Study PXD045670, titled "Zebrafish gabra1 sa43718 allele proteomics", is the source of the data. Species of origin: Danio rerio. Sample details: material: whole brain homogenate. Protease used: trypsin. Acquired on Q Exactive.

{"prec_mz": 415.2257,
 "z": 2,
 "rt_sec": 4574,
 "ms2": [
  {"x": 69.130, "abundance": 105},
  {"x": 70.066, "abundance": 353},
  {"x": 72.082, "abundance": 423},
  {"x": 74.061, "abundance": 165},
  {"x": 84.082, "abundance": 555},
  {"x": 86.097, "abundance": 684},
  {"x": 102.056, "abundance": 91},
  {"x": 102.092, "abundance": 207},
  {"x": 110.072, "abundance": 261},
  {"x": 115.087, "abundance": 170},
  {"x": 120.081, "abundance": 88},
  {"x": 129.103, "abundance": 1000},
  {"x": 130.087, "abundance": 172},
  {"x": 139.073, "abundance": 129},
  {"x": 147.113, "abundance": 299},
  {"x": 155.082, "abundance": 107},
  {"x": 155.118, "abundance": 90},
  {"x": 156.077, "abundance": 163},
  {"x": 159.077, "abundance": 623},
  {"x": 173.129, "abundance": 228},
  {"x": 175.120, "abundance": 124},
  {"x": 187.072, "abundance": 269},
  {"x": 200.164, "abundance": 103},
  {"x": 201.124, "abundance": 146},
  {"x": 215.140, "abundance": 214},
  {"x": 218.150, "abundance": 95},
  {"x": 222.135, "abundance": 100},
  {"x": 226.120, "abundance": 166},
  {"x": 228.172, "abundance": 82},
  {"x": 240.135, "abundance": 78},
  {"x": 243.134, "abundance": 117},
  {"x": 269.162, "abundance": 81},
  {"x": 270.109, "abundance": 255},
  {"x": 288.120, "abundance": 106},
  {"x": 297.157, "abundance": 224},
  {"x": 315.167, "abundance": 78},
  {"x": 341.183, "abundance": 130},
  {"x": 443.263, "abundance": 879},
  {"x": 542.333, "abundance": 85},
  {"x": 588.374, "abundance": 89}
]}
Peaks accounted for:
147.113 → y1
218.150 → y2
443.263 → y5
222.135 → y5(2+)
542.333 → y6
187.072 → b2
288.120 → b3
129.103 → y1-H2O
130.087 → y1-NH3
201.124 → y2-NH3
270.109 → b3-H2O
159.077 → a2
155.082 → int PG
226.120 → int PGA
297.157 → int PGAA
70.066 → imm P
72.082 → imm V
74.061 → imm T
84.082 → imm K-NH3
Best candidate: DATVPGAAK
Estimated confidence: almost certain
Modified residues: none | Intensity explained: 65% | Source protein: SERPINE1 mRNA-binding protein 1 isoform X1 (serbp1a, F1Q5Q3) | Protein positions: 40-48 | Protein's organism: Danio rerio